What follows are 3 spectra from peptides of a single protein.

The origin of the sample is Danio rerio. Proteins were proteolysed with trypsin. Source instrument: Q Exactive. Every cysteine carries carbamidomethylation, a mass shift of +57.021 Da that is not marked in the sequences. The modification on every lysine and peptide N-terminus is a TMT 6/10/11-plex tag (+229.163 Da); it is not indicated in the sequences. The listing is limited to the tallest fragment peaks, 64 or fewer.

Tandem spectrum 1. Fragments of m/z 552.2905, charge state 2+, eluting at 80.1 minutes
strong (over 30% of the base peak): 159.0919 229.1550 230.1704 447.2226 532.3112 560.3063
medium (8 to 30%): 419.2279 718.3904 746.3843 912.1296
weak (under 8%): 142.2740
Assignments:
159.0919 → immonium W
229.1550 → y2
230.1704 → cleaved tag
419.2279 → a2
447.2226 → b2
532.3112 → a3
560.3063 → b3
718.3904 → a4
746.3843 → b4
Leading candidate: GCIWEPL
P(correct): 0.98

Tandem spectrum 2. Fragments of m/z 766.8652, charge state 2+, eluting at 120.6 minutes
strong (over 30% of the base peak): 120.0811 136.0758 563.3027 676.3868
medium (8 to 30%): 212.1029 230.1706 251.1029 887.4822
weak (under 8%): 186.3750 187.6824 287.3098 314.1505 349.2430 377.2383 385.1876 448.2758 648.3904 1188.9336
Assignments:
120.0811 → immonium F
136.0758 → immonium Y
212.1029 → internal PN
230.1706 → cleaved tag
349.2430 → a1
377.2383 → b1
448.2758 → b2
563.3027 → b3
648.3904 → a4
676.3868 → b4
887.4822 → b6
Leading candidate: FADLPNFADYM
P(correct): 0.99

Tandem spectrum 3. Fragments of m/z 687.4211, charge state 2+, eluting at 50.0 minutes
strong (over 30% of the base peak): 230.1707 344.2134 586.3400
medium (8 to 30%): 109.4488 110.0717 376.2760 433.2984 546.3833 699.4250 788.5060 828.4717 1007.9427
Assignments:
230.1707 → cleaved tag
344.2134 → b1
376.2760 → y1
433.2984 → y2
546.3833 → y3
586.3400 → b3
699.4250 → b4
788.5060 → y5
828.4717 → b5
Leading candidate: NLELELGK
P(correct): 0.95

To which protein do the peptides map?
Sucrase-isomaltase, intestinal (si, A0AC58HWA7).